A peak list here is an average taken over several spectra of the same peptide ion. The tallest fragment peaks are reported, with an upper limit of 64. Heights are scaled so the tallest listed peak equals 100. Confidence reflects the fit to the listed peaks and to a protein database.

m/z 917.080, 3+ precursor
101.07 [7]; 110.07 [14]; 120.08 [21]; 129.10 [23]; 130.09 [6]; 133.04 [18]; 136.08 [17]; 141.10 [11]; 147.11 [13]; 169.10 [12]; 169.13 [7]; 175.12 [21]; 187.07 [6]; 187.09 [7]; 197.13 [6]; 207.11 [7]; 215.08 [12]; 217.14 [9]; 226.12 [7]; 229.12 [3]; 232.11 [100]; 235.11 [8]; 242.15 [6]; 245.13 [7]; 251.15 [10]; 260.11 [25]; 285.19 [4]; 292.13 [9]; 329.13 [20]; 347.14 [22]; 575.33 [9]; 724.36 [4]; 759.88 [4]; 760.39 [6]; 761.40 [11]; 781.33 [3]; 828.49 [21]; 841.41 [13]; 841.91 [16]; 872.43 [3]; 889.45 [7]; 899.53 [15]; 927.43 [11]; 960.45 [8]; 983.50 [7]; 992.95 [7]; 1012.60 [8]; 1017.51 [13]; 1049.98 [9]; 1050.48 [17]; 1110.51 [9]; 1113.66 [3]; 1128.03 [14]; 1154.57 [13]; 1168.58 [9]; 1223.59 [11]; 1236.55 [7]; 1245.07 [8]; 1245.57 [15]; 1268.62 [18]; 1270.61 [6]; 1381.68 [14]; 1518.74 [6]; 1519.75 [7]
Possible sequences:
#1 C(cam)VSFGVN(deam)MGDYHLNHQQGETWLR: firm, 99%
Modified residues: carbamidomethylation on C1 and deamidation on N7 | Bond coverage: 15 of 22 | Species: Escherichia coli | Stretches of unproven order: C1-V2, F4-V6, G9-D10, G18-E19, T20-L22
Peak annotations:
mz,ion
232.11,a2
260.11,b2
347.14,b3
120.08,Imm-F
175.12,y1
329.13,b3-H2O
1268.62,y10
133.04,a1
1050.48,y17^2+
136.08,Imm-Y
841.91,y13^2+ 13C
1245.57,y21^2+
1381.68,y11
110.07,Imm-H
841.41,y13^2+
1017.51,y8
1154.57,y9
761.40,y6
927.43,y15^2+
251.15,internal HL
575.33,y4
292.13,internal SFG
235.11,internal SF
889.45,y7
101.07,Imm-Q
1236.55,y21-H2O^2+
207.11,internal SF-CO
992.95,y16^2+
1519.75,y12 13C
1518.74,y12
760.39,y12^2+ 13C
187.07,internal GE
759.88,y12^2+
872.43,y7-NH3

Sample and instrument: The sample was prepared from Escherichia coli. Fragmentation method: HCD.